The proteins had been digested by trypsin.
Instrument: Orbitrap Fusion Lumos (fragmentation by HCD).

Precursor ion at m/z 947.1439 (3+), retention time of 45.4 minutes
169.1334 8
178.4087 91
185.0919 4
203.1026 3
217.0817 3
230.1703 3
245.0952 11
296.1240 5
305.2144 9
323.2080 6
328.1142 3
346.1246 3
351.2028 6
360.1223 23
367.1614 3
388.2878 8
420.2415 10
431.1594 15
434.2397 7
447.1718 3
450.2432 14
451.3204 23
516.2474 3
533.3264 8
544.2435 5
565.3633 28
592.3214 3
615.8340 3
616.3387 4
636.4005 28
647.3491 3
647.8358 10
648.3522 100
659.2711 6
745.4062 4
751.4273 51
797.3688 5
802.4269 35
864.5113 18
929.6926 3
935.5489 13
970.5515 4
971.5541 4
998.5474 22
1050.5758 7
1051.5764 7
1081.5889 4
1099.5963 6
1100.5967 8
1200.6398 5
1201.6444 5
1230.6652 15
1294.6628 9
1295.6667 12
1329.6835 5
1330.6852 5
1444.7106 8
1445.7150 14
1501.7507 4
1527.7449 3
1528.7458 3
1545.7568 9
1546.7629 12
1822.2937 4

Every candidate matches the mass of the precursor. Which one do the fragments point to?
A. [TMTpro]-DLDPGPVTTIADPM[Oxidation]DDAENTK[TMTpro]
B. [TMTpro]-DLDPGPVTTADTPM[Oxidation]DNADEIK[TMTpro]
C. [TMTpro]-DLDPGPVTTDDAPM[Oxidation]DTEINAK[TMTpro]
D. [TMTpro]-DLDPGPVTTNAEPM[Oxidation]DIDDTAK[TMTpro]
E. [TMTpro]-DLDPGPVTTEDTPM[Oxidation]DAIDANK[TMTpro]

Answer: E, [TMTpro]-DLDPGPVTTEDTPM[Oxidation]DAIDANK[TMTpro].

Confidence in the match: 99%
Annotated peaks: b3 = 648.35 | y4 = 751.43 | b5 = 802.43 | y2 = 565.36 | y3 = 636.40 | PM[Oxidation]D internal = 360.12 | y1 = 451.32 | b7 = 998.55 | y5 = 864.51 | y9-64 = 1230.67 | PM[Oxidation]DA internal = 431.16 | b11+i = 1445.72 | y6 = 935.55 | y9+i = 1295.67 | b12+i = 1546.76 | PM[Oxidation] internal = 245.10 | b1 = 420.24 | y9^2 = 647.84 | b12 = 1545.76 | cleaved tag = 305.21 | y9 = 1294.66 | b11 = 1444.71 | b2 = 533.33 | b8+i = 1100.60 | y7+i = 1051.58 | y7 = 1050.58 | PGPV internal = 351.20 | b8 = 1099.60 | PM[Oxidation]DAID internal = 659.27 | b10+i = 1330.69 | b10 = 1329.68 | PM[Oxidation]DAI internal = 544.24 | b9+i = 1201.64 | b9 = 1200.64 | a7+i = 971.55 | a7 = 970.55 | b4 = 745.41 | b8-18 = 1081.59 | y9-64^2+i = 616.34 | TT-18 internal = 185.09 | DPGP internal = 367.16 | TED-18 internal = 328.11 | TTED internal = 447.17 | b12-18+i = 1528.75 | b12-18 = 1527.74 | DT internal = 217.08 | TED internal = 346.12 | y9-64^2 = 615.83 | TT internal = 203.10